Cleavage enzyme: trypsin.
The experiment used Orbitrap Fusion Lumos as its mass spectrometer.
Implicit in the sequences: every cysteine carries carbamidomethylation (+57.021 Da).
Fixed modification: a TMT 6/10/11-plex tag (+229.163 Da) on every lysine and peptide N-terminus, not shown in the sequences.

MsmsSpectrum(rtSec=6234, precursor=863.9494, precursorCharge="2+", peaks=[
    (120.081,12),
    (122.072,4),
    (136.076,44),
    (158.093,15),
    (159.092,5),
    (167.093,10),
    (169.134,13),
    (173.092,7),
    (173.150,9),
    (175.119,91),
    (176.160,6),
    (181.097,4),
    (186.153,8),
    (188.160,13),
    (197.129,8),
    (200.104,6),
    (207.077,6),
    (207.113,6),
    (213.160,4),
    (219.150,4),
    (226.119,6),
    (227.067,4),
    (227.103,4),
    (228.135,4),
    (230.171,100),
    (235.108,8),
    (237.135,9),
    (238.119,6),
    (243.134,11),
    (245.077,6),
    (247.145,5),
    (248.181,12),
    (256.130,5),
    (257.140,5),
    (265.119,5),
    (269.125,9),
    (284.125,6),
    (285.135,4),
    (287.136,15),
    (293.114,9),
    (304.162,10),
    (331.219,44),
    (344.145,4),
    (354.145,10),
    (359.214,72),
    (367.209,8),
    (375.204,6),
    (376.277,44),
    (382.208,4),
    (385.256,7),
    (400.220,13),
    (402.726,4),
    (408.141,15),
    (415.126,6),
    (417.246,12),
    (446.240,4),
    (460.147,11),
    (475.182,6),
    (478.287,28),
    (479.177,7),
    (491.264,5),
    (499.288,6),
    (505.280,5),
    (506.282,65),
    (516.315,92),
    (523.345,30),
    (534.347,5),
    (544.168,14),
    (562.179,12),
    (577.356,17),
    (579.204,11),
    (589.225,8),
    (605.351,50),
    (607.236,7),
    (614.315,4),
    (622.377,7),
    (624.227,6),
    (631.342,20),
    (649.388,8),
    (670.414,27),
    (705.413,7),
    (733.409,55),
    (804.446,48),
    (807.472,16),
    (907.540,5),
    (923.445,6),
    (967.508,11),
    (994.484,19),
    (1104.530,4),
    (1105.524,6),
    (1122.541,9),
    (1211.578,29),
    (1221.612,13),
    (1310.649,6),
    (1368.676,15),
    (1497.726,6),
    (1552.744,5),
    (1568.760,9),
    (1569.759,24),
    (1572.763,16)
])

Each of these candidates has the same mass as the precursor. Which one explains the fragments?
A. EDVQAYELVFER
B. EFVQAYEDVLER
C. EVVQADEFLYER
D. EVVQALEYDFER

It's B: EFVQAYEDVLER. b and y ion matches: 5 for A, 18 for B, 5 for C and 5 for D.

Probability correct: 99%
Peak annotations:
230.17	cleaved tag
516.32	y4
175.12	y1
359.21	b1
506.28	b2
733.41	b4
605.35	b3
804.45	b5
136.08	imm(Y)
331.22	a1
1211.58	b8
478.29	a2
631.34	y5
994.48	y8
577.36	a3
408.14	int. YED
158.09	y1-NH3
287.14	y2-NH3
1368.68	y11
1221.61	y10
400.22	y3-NH3
120.08	imm(F)
417.25	y3
243.13	int. LE
967.51	b6
304.16	y2
1122.54	y9
293.11	int. YE
235.11	int. AY
705.41	a4
479.18	int. AYED
207.11	int. AY-CO
200.10	int. QA
1310.65	b9
245.08	int. ED
923.45	y7
375.20	int. FVQ
1105.52	y9-NH3
499.29	y4-NH3
247.15	int. FV
265.12	int. YE-CO
1104.53	y9-H2O
614.32	y5-NH3
227.07	int. ED-H2O
344.15	int. EDV
228.14	int. VQ
213.16	int. VL
219.15	int. FV-CO
446.24	int. FVQA